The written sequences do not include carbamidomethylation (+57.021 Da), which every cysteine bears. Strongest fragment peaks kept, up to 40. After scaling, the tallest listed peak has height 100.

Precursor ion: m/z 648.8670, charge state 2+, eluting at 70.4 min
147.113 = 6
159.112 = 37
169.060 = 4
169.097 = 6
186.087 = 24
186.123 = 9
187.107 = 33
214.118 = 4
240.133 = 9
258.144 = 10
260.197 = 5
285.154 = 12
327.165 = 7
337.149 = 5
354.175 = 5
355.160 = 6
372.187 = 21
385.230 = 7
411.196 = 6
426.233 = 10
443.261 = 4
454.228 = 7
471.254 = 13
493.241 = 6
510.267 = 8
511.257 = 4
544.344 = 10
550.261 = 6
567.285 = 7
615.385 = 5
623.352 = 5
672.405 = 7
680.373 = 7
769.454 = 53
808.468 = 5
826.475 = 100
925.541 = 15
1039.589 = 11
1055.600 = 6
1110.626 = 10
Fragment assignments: y9 = 826.475, y8 = 769.454, a2 = 159.112, b2 = 187.107, int. AN = 186.087, b4 = 372.187, y10 = 925.541, b5 = 471.254, int. VAN = 285.154, y11 = 1039.589, b3 = 258.144, y12 = 1110.626, y5 = 544.344, int. NV-CO = 186.123, b3-H2O = 240.133, b6-H2O = 510.267, y8++ = 385.230, y7 = 672.405, b5-NH3 = 454.228, int. PGAGQ = 411.196, y1 = 147.113, b2-H2O = 169.097, b4-NH3 = 355.160, b4-H2O = 354.175, y6 = 615.385, y2 = 260.197, int. NV = 214.118, a5 = 443.261
Rank 1: SVANVGPGAGQVLK
Estimated confidence: 99%
Other possibilities: nothing close
Modifications: none
Elemental formula: C56H97N17O18
Calculated mass: 1295.7197 Da
Explained intensity: 86%
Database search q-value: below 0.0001
Organism: Bdellovibrio bacteriovorus
Observed mass: 1295.719 Da

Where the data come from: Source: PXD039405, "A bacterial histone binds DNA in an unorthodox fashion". Experimental condition: organism: Bdellovibrio bacteriovorus; material: cells; extract: whole cell extract; method: Q Exactive, HCD, 120 min gradient. Proteins were cut into peptides with trypsin. Note that fragmentation was by HCD.